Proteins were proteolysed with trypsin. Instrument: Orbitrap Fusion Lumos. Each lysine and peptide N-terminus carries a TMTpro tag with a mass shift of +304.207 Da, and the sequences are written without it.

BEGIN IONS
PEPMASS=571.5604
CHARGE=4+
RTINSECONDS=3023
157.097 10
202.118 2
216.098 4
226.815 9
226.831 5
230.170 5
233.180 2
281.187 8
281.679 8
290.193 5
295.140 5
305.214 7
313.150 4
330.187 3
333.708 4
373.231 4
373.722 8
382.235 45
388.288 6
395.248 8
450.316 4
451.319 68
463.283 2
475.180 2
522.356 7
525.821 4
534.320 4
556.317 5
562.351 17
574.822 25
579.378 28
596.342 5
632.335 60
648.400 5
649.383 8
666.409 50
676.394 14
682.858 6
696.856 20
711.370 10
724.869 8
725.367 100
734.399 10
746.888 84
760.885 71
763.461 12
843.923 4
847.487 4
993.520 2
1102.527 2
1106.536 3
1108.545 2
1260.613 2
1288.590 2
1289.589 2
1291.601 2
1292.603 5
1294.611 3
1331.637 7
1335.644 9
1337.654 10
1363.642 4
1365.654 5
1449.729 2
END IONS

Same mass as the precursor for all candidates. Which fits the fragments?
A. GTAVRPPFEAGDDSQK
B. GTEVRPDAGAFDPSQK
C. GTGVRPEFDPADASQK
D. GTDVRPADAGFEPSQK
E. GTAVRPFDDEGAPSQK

Candidate E: GTAVRPFDDEGAPSQK.

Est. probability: 0.99
Explained peaks:
* 451.319 = y1+
* 579.378 = y2+
* 290.193 = y2++
* 666.409 = y3+
* 333.708 = y3++
* 763.461 = y4+
* 382.235 = y4++
* 463.283 = b2+
* 534.320 = b3+
* 395.248 = b5++
* 574.822 = b8++
* 632.335 = b9++
* 696.856 = b10++
* 1449.729 = b11+
* 725.367 = b11++
* 760.885 = b12++
* 562.351 = y2-NH3+
* 281.679 = y2-NH3++
* 648.400 = y3-H2O+
* 649.383 = y3-NH3+
* 373.231 = y4-H2O++
* 373.722 = y4-NH3++
* 843.923 = b14-H2O++
* 216.098 = int. SQ
* 295.140 = int. PSQ-H2O
* 313.150 = int. PSQ
* 475.180 = int. PFDD
* 305.214 = intact tag